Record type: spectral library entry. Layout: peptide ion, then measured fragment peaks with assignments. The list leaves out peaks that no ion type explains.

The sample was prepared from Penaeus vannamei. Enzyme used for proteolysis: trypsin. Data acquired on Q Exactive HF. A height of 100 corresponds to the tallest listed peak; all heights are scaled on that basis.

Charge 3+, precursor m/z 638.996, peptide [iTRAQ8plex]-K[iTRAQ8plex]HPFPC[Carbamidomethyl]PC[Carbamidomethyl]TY
110.071,89 = H immonium
136.075,39 = Y immonium
182.081,29 = y1+
265.118,12 = y2-H2O+
283.128,22 = y2+
369.257,23 = b1++
437.787,100 = b2++
540.213,14 = y4+
559.848,75 = b4++
688.389,28 = b6++
737.507,15 = b1+
874.567,15 = b2+
Est. probability: 0.99